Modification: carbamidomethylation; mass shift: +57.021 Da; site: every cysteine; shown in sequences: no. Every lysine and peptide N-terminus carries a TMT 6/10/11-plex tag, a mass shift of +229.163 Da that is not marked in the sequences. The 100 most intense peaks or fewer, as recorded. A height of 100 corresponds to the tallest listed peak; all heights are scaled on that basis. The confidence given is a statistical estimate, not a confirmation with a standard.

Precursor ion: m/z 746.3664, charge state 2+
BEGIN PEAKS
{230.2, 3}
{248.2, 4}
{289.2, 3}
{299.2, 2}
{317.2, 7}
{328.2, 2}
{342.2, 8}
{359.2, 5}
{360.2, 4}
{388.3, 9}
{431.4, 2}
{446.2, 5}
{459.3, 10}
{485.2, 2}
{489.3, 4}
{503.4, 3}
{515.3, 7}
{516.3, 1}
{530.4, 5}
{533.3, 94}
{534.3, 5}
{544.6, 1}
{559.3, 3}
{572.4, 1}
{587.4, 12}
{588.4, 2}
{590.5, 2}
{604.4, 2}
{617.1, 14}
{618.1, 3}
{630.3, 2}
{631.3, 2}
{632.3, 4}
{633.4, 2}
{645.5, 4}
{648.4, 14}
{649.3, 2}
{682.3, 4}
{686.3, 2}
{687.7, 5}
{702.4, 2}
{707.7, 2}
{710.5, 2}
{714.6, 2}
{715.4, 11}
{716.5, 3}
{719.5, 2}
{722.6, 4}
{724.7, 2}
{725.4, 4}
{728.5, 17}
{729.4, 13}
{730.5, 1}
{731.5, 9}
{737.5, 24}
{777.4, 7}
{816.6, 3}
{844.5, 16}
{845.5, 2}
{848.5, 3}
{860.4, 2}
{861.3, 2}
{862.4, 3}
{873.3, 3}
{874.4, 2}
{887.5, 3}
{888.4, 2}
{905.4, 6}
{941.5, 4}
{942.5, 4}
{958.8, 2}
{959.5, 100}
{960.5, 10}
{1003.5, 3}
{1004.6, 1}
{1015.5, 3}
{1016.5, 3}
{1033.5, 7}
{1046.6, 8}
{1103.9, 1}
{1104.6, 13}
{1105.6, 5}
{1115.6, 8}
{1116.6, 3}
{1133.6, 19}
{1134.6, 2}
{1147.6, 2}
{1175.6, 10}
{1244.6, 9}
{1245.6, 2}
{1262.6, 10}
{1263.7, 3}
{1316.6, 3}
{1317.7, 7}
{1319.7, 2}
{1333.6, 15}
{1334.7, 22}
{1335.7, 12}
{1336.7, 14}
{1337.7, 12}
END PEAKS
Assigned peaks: y3 +PSR (359.2) | y4 +S (446.2) | y5 +S (533.3) | y6 +N(+0.98) (648.4) | y7 +E (777.4) | y8 +Q (905.4) | y9 +Q (1033.5) | y10 +A (1104.6) | y11 +A (1175.6) | b1 +S (317.2) | b2 +A (388.3) | b3 +A (459.3) | b4 +Q (587.4) | b5 +Q (715.4) | b6 +E (844.5) | b7 +N(+0.98) (959.5) | b8 +S (1046.6) | b9 +S (1133.6) | b11 +PS (1317.7) | y3-NH3 (342.2) | y5-H2O (515.3) | y8-H2O (887.5) | y9-H2O (1015.5) | y9-NH3 (1016.5) | b7-H2O (941.5) | b9-H2O (1115.6) | a1 (289.2) | a3 (431.4) | a4 (559.3) | p-H2O++ (737.5) | y5 isotope (534.3) | b4 isotope (588.4) | y6 isotope (649.3) | b5 isotope (716.5) | b6 isotope (845.5) | b7 isotope (960.5) | b9 isotope (1134.6)
Peptide: SAAQQEN(+0.98)SSPSR
Estimated confidence: 99%
Other contenders: none
Modified residues: deamidation on N7 | Elemental formula: C56[13C]4H99N18[15N]O25 | Monoisotopic mass: 1490.7164 Da | Share of listed intensity explained: 61% | Protein: CDKN2A-interacting protein (Cdkn2aip, Q8BI72) | Residues: 161-172 | Precursor neutral mass: 1490.718 Da

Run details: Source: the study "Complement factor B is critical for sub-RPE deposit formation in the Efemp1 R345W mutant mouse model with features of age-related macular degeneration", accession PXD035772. The sample material stems from Mus musculus. Enzyme used for proteolysis: trypsin. MS2 spectra: CID, acquired on Orbitrap Fusion Lumos. Fragment m/z values are accurate only to about 0.5.